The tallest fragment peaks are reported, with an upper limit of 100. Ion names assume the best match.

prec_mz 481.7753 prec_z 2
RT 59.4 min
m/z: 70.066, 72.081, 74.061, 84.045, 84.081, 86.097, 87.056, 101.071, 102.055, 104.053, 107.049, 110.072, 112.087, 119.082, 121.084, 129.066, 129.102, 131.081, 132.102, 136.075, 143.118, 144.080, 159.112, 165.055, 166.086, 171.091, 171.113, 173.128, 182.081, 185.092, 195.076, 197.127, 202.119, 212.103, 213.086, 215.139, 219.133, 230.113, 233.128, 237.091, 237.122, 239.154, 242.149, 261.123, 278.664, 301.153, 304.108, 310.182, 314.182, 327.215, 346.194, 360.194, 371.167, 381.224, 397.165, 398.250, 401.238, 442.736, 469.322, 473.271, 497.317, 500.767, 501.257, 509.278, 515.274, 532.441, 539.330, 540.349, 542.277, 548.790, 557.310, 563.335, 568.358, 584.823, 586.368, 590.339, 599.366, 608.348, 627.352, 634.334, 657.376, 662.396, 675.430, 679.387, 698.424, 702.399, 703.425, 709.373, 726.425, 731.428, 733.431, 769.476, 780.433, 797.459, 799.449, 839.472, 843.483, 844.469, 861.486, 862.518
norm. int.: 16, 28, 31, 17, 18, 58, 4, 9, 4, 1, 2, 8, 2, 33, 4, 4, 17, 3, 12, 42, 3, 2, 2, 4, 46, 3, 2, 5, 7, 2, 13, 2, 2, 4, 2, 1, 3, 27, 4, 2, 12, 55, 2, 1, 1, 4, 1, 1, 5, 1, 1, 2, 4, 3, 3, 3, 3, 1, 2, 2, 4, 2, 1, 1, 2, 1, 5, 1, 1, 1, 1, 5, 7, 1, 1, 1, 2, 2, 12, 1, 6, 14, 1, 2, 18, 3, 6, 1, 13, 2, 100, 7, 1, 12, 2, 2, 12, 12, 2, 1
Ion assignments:
imm V 72.081
a1 74.061
imm Q-NH3 84.045
imm Q 101.071
imm R-NH3 112.087
internal-AV-CO 143.118
y1 166.086
internal-AV 171.113
a2 202.119
b2-H2O 212.103
b2-NH3 213.086
b2 230.113
y2 237.122
internal-AVA 242.149
b5++ 278.664
b3 301.153
b6++ 314.182
internal-AVR 327.215
internal-AVRA 398.250
precursor-NH3++ 473.271
y5 563.335
a6 599.366
b6 627.352
y6 662.396
b7 726.425
y7 733.431
b8-NH3 780.433
b8 797.459
y8-NH3 844.469
y8 861.486
Likeliest peptide: TQAVRAVAF
Probability: 99%
Theoretical neutral mass: 961.5345 Da; Explained intensity: 45%; Bond coverage: 8 of 8; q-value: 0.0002; Protein: WD repeat-containing protein 47 (WDR47, O94967); Protein positions: 606-614; Organism: Homo sapiens; Stretches of unproven order: none

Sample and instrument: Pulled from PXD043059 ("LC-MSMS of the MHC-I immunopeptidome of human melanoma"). Sample species: Homo sapiens. The sample: extract: MHC class I immunoprecipitated peptides. Enzyme: none (no digestion step). Which instrument? orbitrap.